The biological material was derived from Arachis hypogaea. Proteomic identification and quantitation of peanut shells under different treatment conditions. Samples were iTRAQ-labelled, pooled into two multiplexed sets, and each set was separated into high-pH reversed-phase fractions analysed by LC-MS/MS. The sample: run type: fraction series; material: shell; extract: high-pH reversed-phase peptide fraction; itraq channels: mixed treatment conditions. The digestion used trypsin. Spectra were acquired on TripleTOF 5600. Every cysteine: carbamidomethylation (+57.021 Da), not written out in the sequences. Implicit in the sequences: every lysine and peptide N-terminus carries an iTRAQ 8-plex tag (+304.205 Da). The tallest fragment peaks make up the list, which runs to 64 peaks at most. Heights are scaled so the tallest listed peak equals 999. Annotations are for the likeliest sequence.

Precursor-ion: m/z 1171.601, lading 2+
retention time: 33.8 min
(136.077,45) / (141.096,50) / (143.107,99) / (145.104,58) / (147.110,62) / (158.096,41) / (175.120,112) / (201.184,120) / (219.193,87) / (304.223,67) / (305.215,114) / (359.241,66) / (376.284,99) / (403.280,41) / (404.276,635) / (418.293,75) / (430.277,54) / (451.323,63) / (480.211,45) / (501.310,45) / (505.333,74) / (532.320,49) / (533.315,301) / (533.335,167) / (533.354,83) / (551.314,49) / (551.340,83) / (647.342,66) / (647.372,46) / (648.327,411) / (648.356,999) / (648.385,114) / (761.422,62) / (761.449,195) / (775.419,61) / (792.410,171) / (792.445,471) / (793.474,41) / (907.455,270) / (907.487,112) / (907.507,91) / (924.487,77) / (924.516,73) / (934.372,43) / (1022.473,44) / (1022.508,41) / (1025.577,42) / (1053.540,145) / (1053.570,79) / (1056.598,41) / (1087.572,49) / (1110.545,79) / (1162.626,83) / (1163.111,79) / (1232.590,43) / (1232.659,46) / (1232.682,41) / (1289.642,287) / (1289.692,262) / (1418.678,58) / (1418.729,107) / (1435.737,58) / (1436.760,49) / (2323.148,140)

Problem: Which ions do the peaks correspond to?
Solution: imm Y (136.077), y1 (175.120), y3 (359.241), a1 (376.284), b1 (404.276), y4 (430.277), y5 (501.310), a2 (505.333), b2 (533.315), y6-NH3 (647.342), b3 (648.356), b4 (761.422), y7-NH3 (775.419), y7 (792.445), y8 (907.455), b5-NH3 (907.487), b5 (924.487), y9 (1022.473), b6 (1053.540), b7 (1110.545), y12 (1289.642), y13 (1418.678), b10 (1435.737)

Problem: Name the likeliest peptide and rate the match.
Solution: VEN(deam)LYEGPLDDQYAAAIR
Est. probability: 0.99